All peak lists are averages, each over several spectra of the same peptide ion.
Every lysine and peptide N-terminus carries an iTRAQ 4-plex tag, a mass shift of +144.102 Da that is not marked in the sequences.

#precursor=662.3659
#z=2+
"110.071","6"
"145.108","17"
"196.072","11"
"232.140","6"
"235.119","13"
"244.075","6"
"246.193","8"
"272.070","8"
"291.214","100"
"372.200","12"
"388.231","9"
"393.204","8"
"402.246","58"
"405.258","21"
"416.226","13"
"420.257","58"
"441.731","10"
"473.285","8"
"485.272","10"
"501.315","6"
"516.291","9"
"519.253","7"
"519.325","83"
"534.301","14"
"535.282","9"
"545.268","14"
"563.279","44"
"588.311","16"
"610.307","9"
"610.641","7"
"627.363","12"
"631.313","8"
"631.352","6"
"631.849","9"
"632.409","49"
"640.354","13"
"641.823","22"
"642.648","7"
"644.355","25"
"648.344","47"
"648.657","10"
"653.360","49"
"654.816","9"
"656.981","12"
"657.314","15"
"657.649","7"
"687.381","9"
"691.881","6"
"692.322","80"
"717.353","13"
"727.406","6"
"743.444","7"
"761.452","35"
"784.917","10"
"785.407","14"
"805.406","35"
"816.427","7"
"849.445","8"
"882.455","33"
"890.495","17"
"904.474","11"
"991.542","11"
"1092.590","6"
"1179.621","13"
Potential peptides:
#1 STTEEIVEK | almost certain
Matched intensity: 58%
Cleavages seen: 8 of 8
Residues whose order the peaks leave open: none
Fragment assignments:
291.214  y1
519.325  y3
692.322  b5
420.257  y2
402.246  y2-18
632.409  y4
653.360  p-18^2
563.279  b4
805.406  b6
761.452  y5
145.108  cleaved tag
890.495  y6
545.268  b4-18
416.226  b3-18
904.474  b7
991.542  y7
535.282  a4
743.444  y5-18
501.315  y3-18
1092.590  y8
232.140  b1

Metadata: In terms of species, the sample is from Plasmodium falciparum. Fragmentation mode: HCD.